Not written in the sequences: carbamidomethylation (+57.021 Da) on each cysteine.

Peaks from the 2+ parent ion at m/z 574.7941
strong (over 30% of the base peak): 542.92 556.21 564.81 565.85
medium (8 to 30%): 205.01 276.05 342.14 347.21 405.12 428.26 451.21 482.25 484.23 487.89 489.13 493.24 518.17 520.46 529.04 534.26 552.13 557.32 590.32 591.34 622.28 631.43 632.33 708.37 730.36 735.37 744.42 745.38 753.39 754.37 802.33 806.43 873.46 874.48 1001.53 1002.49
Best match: M(+15.99)GAEIFHSLK (99%)
Error: +3.5 ppm
Backbone bonds with an ion: 7 of 9
Protein: Enolase (eno, A0A7W0BZ67)
Taxon: Thermaerobacillus caldiproteolyticus
Residues whose order the peaks leave open: S8-K10
Ion assignments:
| m/z | ion |
|---|---|
| 565.85 | precursor-H2O++ |
| 873.46 | y7 |
| 631.43 | y5 |
| 744.42 | y6 |
| 205.01 | b2 |
| 874.48 | y7 isotope |
| 484.23 | y4 |
| 347.21 | y3 |
| 1001.53 | y9 |
| 802.33 | b7 |
| 632.33 | y5 isotope |
| 745.38 | y6 isotope |
| 518.17 | b5 |
| 276.05 | b3 |
| 405.12 | b4 |

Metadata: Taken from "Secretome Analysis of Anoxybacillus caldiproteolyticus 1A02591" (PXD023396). In terms of species, the sample is from Thermaerobacillus caldiproteolyticus. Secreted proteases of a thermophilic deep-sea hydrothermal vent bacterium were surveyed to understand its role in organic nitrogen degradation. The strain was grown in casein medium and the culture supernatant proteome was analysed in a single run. The sample: strain: 1A02591; material: culture supernatant (secretome); medium: casein medium (0.3% casein, 0.2% yeast extract, artificial seawater, pH 7.5); time: 12 h growth at 55°C; extract: TCA/acetone precipitated proteins, trypsin digest; genome: JAEILW000000000. Enzyme: trypsin. Acquisition: CID on LTQ Orbitrap Elite. Fragment m/z values are accurate only to about 0.5.